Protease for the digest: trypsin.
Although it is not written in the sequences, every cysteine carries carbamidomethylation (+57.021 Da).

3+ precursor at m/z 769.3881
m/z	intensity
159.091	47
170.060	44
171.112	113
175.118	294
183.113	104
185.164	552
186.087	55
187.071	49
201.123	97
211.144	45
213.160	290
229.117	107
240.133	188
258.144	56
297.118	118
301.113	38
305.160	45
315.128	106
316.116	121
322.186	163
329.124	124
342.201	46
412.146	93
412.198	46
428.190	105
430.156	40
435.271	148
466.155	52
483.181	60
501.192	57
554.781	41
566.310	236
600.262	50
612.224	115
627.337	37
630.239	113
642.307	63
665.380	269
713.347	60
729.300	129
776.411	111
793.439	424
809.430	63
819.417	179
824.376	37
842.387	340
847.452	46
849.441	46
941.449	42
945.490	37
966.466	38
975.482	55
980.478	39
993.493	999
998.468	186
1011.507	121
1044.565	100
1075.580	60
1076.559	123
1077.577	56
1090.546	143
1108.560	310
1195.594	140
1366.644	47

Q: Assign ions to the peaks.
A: 175.118: y(1) +R | 322.186: y(2) +F | 435.271: y(3) +L | 566.310: y(4) +M | 665.380: y(5) +V | 793.439: y(6) +Q | 1011.507: y(7) +W(+31.99) | 1108.560: y(8) +P | 554.781: y(8)^2 | 1195.594: y(9) +S | 213.160: b(2) +IV | 342.201: b(3) +E | 642.307: b(6) +GQD | 713.347: b(7) +A | 842.387: b(8) +E | 941.449: b(9) +V | 998.468: b(10) +G | 305.160: y(2)-NH3 | 776.411: y(6)-NH3 | 824.376: b(8)-H2O | 980.478: b(10)-H2O | 185.164: a(2) | 171.112: internal GL | 183.113: internal LS-H2O | 186.087: internal GQ | 187.071: internal EG | 201.123: internal LS | 229.117: internal VE | 240.133: internal GLS-H2O | 258.144: internal GLS | 297.118: internal EGQ-H2O | 301.113: internal GQD | 315.128: internal EGQ | 316.116: internal DAE | 430.156: internal EGQD | 159.091: immonium W

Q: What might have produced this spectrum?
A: IVEGQDAEVGLSPW(+31.99)QVMLFR - 0.90

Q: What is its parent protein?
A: Prothrombin (F2, P00735, Bos taurus), residues 367 to 386.

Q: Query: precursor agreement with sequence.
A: theoretical_mz=769.3877; error=+0.5 ppm.